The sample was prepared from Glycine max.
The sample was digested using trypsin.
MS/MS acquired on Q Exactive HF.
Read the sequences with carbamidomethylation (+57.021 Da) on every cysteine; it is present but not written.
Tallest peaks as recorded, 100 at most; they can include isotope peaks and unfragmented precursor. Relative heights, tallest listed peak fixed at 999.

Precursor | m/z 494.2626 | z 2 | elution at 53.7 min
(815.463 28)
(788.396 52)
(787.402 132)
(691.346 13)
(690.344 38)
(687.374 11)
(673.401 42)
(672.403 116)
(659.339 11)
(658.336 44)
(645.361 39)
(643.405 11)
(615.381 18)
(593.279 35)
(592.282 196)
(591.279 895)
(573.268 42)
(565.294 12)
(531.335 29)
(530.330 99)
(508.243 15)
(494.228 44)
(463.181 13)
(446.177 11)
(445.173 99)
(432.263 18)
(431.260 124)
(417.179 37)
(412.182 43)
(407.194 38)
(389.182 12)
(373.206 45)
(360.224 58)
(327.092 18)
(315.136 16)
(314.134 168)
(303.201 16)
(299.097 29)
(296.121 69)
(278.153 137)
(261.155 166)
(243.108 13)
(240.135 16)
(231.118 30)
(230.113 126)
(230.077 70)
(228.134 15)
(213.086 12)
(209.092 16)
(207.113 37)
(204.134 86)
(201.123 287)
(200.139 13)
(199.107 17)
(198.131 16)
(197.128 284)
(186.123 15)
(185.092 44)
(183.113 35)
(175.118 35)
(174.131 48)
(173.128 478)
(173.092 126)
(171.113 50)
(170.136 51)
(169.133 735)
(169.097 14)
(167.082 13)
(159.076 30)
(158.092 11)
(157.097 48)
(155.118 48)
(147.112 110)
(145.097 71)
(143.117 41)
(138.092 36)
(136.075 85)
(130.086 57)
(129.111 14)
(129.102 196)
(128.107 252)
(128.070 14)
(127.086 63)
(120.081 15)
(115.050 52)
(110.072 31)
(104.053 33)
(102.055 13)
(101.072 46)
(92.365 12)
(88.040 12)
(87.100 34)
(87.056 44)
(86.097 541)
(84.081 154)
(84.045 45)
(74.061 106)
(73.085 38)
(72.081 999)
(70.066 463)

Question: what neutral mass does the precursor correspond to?
In daltons, 986.511, from (m/z − 1.00728) × 2.

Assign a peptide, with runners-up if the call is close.
1. VTPVPSEMK, 0.99

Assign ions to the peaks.
70.066 [imm P], 72.081 [imm V], 73.085 [imm V M+1], 74.061 [imm T], 84.045 [imm E-18], 84.081 [imm K-17], 102.055 [imm E], 104.053 [imm M], 129.102 [y(1)-18], 130.086 [y(1)-17], 147.112 [y(1)], 157.097 [internal PS-28], 167.082 [internal PS-18], 169.133 [internal PV-28], 170.136 [internal PV-28 M+1], 171.113 [internal TP-28], 173.128 [a(2)], 174.131 [a(2) M+1], 183.113 [b(2)-18], 185.092 [internal PS], 197.128 [internal PV], 198.131 [internal PV M+1], 199.107 [internal TP], 201.123 [b(2)], 278.153 [y(2)], 296.121 [internal PSE-18], 314.134 [internal PSE], 315.136 [internal PSE M+1], 389.182 [y(3)-18], 407.194 [y(3)], 445.173 [internal PSEM], 446.177 [internal PSEM M+1], 573.268 [y(5)-18], 591.279 [y(5)], 592.282 [y(5) M+1], 690.344 [y(6)], 691.346 [y(6) M+1], 787.402 [y(7)]

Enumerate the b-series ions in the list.
b2.

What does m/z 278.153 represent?
The identity of the m/z 278.153 peak is y(2): the last 2 residues (MK), charge 1+.